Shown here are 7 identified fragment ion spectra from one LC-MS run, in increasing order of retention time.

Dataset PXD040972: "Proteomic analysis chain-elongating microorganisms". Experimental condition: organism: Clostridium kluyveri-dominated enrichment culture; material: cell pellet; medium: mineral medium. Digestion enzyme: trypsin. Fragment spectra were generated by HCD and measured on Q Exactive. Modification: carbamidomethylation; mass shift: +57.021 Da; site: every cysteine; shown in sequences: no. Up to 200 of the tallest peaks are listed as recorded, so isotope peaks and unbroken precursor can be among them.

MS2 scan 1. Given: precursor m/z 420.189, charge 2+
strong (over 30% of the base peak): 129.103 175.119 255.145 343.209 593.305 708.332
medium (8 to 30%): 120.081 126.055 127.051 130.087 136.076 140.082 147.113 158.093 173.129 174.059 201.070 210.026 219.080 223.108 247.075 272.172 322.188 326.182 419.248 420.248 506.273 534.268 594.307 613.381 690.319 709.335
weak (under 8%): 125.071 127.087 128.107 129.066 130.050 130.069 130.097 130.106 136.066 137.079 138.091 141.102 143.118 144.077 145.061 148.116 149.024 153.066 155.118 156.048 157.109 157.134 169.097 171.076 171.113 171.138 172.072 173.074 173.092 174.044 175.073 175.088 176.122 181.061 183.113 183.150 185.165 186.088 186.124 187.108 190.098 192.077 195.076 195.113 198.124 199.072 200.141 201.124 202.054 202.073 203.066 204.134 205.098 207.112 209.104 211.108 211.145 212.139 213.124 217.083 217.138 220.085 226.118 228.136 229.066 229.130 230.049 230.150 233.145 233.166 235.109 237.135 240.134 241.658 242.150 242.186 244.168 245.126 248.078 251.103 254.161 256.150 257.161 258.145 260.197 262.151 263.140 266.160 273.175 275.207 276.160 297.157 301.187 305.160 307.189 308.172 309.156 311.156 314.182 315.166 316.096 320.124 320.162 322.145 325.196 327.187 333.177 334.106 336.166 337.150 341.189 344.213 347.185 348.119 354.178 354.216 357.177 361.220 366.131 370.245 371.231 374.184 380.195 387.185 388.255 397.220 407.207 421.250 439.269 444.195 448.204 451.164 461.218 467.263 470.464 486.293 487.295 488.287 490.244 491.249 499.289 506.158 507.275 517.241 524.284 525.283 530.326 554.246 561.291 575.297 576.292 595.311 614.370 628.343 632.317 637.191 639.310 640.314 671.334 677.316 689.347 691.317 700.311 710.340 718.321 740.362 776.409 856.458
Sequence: MDSYAPR, almost certain
Modified residues: none | Formula: C35H54N10O12S | Bonds covered: 6 of 6 | Precursor neutral mass: 838.363 Da
Assigned peaks: y(1) (175.119), y(2) (272.172), y(3) (343.209), y(4) (506.273), y(5) (593.305), y(5)²⁺ (297.157), y(6) (708.332), b(2) (247.075), b(3) (334.106), y(1)-H2O (157.109), y(1)-NH3 (158.093), y(2)-H2O (254.161), y(2)-NH3 (255.145), y(3)-H2O (325.196), y(3)-NH3 (326.182), y(4)-NH3²⁺ (245.126), y(5)-H2O (575.297), y(6)-H2O (690.319), b(2)-H2O (229.066), b(3)-H2O (316.096), a(2) (219.080), AP-CO internal (141.102), AP internal (169.097), DS-CO internal (175.073), DS internal (203.066), YA-CO internal (207.112), SY-CO internal (223.108), YA internal (235.109), SY internal (251.103), DSY-H2O internal (348.119), DSY internal (366.131), immonium Y (136.076), immonium Y+i (137.079), y(1)+i (176.122), a(2)+i (220.085), b(2)+i (248.078), y(2)-NH3+i (256.150), y(2)+i (273.175), y(3)-NH3+i (327.187), y(3)+i (344.213), y(4)+i (507.275), y(5)+i (594.307), y(5)+2i (595.311), y(6)-H2O+i (691.317), y(6)+i (709.335), y(6)+2i (710.340)

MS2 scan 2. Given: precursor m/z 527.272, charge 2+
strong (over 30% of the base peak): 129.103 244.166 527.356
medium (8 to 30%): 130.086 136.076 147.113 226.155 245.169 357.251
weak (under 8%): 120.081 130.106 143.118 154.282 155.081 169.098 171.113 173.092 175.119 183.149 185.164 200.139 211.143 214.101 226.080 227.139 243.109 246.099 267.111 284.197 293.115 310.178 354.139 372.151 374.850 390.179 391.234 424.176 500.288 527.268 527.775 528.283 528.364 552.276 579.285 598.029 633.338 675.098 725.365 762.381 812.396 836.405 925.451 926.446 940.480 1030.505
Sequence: KYENQFPK, almost certain
Modified residues: none | Formula: C49H72N12O14 | Bonds covered: 6 of 7 | Precursor neutral mass: 1052.529 Da
Assigned peaks: y(1) (147.113), y(2) (244.166), y(3) (391.234), y(5) (633.338), y(6) (762.381), y(7) (925.451), y(1)-H2O (129.103), y(1)-NH3 (130.086), y(2)-H2O (226.155), y(2)-NH3 (227.139), NQ internal (243.109), YE internal (293.115), ENQ-H2O internal (354.139), ENQ internal (372.151), NQF internal (390.179), immonium F (120.081), immonium Y (136.076), y(1)-H2O+i (130.106), y(2)+i (245.169)

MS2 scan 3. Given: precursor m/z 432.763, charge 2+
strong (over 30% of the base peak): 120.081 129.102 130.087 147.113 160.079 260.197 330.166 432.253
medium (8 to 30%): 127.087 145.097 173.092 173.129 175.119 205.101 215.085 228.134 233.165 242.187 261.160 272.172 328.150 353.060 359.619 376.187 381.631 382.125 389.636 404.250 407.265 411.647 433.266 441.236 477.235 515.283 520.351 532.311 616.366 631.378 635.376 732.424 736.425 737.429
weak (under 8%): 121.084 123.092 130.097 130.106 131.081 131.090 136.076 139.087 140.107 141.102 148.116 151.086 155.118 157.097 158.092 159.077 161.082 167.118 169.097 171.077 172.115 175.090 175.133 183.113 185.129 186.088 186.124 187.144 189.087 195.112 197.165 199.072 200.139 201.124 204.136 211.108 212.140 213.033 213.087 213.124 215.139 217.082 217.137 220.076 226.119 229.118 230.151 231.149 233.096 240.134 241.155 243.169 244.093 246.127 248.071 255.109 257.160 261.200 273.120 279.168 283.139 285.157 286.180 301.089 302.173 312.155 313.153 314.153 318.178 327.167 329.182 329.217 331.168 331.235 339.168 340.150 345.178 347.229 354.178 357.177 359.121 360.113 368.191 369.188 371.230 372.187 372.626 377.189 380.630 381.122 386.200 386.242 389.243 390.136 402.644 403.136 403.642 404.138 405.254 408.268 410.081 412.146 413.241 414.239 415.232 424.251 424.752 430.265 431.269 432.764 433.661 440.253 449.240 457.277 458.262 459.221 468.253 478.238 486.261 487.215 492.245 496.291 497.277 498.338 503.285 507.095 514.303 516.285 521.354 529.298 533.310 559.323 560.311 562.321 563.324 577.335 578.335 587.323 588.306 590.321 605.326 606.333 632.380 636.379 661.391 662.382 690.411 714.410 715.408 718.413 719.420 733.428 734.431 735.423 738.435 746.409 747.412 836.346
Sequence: KTDIFIK, almost certain
Modified residues: none | Formula: C41H69N9O11 | Bonds covered: 6 of 6 | Precursor neutral mass: 863.511 Da
Assigned peaks: y(1) (147.113), y(2) (260.197), y(3) (407.265), y(4) (520.351), y(5) (635.376), y(6) (736.425), b(2) (230.151), b(3) (345.178), b(4) (458.262), b(5) (605.326), b(6) (718.413), y(1)-H2O (129.102), y(1)-NH3 (130.087), y(2)-H2O (242.187), y(2)-NH3 (243.169), b(2)-H2O (212.140), b(2)-NH3 (213.124), b(3)-H2O (327.167), b(3)-NH3 (328.150), b(4)-H2O (440.253), b(4)-NH3 (441.236), b(5)-H2O (587.323), b(5)-NH3 (588.306), a(4) (430.265), a(5) (577.335), prec-NH3²⁺ (424.251), prec²⁺ (432.764), TDI-H2O internal (312.155), TDI internal (330.166), DIF internal (376.187), TDIF internal (477.235), immonium F (120.081), immonium F+i (121.084), y(1)-H2O+i (130.106), y(1)+i (148.116), y(2)+i (261.200), TDI internal+i (331.168), DIF internal+i (377.189), y(3)+i (408.268), prec-NH3²⁺+i (424.752), TDIF internal+i (478.238), y(4)+i (521.354), a(5)+i (578.335), b(5)+i (606.333), y(5)+i (636.379), b(6)+i (719.420), y(6)+i (737.429), y(6)+2i (738.435)

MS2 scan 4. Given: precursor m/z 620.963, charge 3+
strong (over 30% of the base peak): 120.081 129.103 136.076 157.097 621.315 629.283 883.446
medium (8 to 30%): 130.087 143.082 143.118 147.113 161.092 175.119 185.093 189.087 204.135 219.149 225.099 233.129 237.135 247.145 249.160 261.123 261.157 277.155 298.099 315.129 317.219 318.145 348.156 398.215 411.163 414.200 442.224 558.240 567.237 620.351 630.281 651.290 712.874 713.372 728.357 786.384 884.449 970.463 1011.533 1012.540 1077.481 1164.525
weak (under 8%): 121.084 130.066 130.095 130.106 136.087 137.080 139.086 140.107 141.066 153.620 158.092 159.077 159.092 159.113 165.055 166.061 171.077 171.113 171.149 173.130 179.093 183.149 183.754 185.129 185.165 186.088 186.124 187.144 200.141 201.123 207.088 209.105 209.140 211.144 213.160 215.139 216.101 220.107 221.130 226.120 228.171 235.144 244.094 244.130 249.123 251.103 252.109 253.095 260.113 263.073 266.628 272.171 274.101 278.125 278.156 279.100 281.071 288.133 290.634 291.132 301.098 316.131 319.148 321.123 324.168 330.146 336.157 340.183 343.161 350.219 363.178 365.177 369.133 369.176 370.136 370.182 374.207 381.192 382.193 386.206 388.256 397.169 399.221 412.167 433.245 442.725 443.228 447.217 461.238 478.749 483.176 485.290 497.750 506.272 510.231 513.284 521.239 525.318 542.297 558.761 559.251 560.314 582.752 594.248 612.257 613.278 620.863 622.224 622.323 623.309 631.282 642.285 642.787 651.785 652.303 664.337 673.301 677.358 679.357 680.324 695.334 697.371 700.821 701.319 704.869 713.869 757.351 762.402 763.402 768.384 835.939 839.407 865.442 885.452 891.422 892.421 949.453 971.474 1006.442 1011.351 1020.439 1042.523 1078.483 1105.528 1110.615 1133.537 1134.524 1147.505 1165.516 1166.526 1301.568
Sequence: SPYLVHSADYVACHNK, almost certain
Modified residues: only the fixed ones | Formula: C82H121N23O25S | Bonds covered: 14 of 15 | Precursor neutral mass: 1859.867 Da
Assigned peaks: y(1) (147.113), y(2) (261.157), y(3) (398.215), y(4) (558.240), y(5) (629.283), y(6) (728.357), y(7) (891.422), y(8) (1006.442), y(9) (1077.481), y(10) (1164.525), y(10)²⁺ (582.752), y(11) (1301.568), y(11)²⁺ (651.290), y(12)²⁺ (700.821), b(2) (185.093), b(3) (348.156), b(4) (461.238), b(5) (560.314), b(6) (697.371), b(9) (970.463), b(10) (1133.537), y(1)-H2O (129.103), y(1)-NH3 (130.087), y(2)-NH3 (244.130), y(3)-NH3 (381.192), y(5)-NH3 (612.257), y(11)-H2O²⁺ (642.285), b(3)-H2O (330.146), b(5)-H2O (542.297), b(6)-H2O (679.357), b(6)-H2O²⁺ (340.183), a(2) (157.097), a(4) (433.245), a(10) (1105.528), SAD internal (274.101), VHS internal (324.168), LVH internal (350.219), ACH internal (369.133), PYL internal (374.207), HSAD internal (411.163), ACHN internal (483.176), YLVH internal (513.284), immonium Y (136.076), immonium Y+i (137.080), ACH internal+i (370.136), y(3)+i (399.221), HSAD internal+i (412.167), y(5)+i (630.281), y(5)+2i (631.282), y(11)-H2O²⁺+i (642.787), y(12)²⁺+i (701.319), y(7)+i (892.421), b(9)+i (971.474), y(9)+i (1078.483)

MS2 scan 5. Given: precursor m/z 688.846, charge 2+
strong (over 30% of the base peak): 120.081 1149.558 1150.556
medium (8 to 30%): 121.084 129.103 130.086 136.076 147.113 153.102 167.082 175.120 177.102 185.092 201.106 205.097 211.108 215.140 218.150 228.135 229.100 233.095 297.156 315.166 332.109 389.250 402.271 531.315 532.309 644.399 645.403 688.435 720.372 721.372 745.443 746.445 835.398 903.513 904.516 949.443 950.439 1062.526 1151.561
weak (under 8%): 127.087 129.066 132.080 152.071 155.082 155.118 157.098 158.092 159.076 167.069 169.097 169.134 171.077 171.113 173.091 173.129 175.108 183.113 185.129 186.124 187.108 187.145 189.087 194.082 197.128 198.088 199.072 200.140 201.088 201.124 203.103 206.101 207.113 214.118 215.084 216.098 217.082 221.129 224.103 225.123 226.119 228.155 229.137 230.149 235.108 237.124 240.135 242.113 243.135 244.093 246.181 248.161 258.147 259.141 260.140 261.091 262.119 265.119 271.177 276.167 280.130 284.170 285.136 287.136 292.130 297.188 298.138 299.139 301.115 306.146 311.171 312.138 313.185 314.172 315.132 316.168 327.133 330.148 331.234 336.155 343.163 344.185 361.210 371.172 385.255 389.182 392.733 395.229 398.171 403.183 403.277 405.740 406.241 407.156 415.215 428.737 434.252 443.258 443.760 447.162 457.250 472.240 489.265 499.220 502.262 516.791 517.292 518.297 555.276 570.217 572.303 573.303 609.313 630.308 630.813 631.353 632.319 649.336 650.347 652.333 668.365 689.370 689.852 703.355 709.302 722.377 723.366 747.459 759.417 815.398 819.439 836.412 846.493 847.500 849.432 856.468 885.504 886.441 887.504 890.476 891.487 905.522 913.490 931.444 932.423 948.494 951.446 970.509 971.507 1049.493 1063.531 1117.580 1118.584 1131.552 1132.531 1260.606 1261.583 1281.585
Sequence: VQSINDAMEITR, almost certain
Modified residues: none | Formula: C56H97N17O21S | Bonds covered: 10 of 11 | Precursor neutral mass: 1375.677 Da
Assigned peaks: y(1) (175.120), y(2) (276.167), y(3) (389.250), y(4) (518.297), y(5) (649.336), y(6) (720.372), y(7) (835.398), y(8) (949.443), y(9) (1062.526), y(10) (1149.558), b(2) (228.135), b(3) (315.166), y(1)-NH3 (158.092), y(2)-NH3 (259.141), y(8)-NH3 (932.423), y(10)-H2O (1131.552), y(10)-NH3 (1132.531), y(11)-H2O²⁺ (630.308), b(2)-NH3 (211.108), b(3)-H2O (297.156), b(3)-NH3 (298.138), a(2) (200.140), NDA internal (301.115), IND internal (343.163), EIT internal (344.185), b(2)+i (229.137), b(3)+i (316.168), y(11)-H2O²⁺+i (630.813), y(6)+i (721.372), y(6)+2i (722.377), y(8)+i (950.439), y(8)+2i (951.446), y(9)+i (1063.531), y(10)+i (1150.556), y(10)+2i (1151.561)

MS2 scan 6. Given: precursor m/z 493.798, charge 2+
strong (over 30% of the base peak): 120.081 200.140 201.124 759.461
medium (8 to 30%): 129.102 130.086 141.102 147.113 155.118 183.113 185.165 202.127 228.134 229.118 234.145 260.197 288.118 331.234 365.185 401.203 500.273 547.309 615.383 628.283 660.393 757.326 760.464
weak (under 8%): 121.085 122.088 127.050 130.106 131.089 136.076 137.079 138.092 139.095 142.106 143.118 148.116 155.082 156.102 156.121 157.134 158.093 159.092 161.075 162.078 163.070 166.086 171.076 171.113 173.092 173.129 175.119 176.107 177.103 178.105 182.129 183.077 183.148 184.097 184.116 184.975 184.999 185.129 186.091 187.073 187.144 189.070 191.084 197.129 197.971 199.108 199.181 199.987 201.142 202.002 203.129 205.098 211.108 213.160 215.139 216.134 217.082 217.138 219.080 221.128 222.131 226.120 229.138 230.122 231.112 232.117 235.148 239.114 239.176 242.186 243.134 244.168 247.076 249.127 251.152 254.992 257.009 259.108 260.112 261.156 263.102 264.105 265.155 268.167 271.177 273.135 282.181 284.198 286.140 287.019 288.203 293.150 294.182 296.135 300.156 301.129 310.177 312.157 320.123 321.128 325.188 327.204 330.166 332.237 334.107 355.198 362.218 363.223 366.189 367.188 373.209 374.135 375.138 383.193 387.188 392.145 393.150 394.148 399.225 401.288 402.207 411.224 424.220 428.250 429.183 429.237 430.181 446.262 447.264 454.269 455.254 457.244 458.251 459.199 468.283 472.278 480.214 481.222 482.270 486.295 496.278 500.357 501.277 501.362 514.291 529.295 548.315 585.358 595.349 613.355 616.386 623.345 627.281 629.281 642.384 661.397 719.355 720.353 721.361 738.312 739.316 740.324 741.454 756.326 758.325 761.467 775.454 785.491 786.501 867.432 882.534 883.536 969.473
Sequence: NIVLTDALK, almost certain
Modified residues: none | Formula: C44H79N11O14 | Bonds covered: 7 of 8 | Precursor neutral mass: 985.581 Da
Assigned peaks: y(1) (147.113), y(2) (260.197), y(3) (331.234), y(4) (446.262), y(5) (547.309), y(6) (660.393), y(7) (759.461), b(2) (228.134), b(3) (327.204), y(1)-H2O (129.102), y(1)-NH3 (130.086), y(2)-H2O (242.186), y(4)-H2O (428.250), y(4)-NH3 (429.237), y(5)-H2O (529.295), y(5)-H2O²⁺ (265.155), y(6)-H2O (642.384), y(7)-H2O (741.454), b(2)-NH3 (211.108), b(3)-NH3 (310.177), a(2) (200.140), TDA internal (288.118), DAL internal (300.156), LTD-H2O internal (312.157), LTD internal (330.166), LTDA internal (401.203), y(1)-H2O+i (130.106), y(1)-NH3+i (131.089), y(1)+i (148.116), a(2)+i (201.142), b(2)+i (229.138), y(3)+i (332.237), LTDA internal+i (402.207), y(4)+i (447.264), y(5)+i (548.315), y(6)+i (661.397), y(7)+i (760.464), y(7)+2i (761.467)

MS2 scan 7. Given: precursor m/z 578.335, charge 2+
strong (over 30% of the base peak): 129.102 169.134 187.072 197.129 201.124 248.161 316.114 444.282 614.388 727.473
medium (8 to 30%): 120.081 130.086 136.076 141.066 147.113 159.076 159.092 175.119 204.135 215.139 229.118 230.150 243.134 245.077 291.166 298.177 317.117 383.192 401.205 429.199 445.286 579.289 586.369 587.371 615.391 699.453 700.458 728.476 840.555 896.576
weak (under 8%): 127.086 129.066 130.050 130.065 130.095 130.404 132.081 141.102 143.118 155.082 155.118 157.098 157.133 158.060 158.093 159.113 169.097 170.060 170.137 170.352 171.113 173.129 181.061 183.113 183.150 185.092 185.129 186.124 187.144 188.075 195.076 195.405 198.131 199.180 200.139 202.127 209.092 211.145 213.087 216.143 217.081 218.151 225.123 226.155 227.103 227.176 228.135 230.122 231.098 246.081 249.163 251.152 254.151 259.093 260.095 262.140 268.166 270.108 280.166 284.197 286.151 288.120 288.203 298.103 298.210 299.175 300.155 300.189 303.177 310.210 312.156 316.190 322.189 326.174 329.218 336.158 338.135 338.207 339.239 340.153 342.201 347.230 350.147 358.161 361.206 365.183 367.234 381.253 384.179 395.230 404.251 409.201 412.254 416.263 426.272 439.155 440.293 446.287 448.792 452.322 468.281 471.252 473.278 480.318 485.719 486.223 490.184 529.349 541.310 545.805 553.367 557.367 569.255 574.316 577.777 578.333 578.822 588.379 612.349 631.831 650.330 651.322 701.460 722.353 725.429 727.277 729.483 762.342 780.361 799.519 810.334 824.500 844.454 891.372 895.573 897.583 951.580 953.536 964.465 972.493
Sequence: ADEILGLPVTK, almost certain
Modified residues: none | Formula: C52H90N12O17 | Bonds covered: 9 of 10 | Precursor neutral mass: 1154.655 Da
Assigned peaks: y(1) (147.113), y(2) (248.161), y(3) (347.230), y(4) (444.282), y(5) (557.367), y(6) (614.388), y(7) (727.473), y(8) (840.555), b(2) (187.072), b(3) (316.114), b(4) (429.199), y(1)-H2O (129.102), y(1)-NH3 (130.086), y(2)-H2O (230.150), y(3)-H2O (329.218), y(4)-H2O (426.272), y(9)-H2O (951.580), b(3)-H2O (298.103), a(2) (159.076), a(3) (288.120), a(4) (401.205), prec²⁺ (578.333), GLP internal (268.166), PVT-H2O internal (280.166), ILG internal (284.197), PVT internal (298.177), DEI-H2O internal (340.153), DEI internal (358.161), GLPV internal (367.234), LGLP internal (381.253), b(2)+i (188.075), y(2)+i (249.163), b(3)+i (317.117), y(4)+i (445.286), y(4)+2i (446.287), y(6)+i (615.391), y(7)+i (728.476), y(7)+2i (729.483)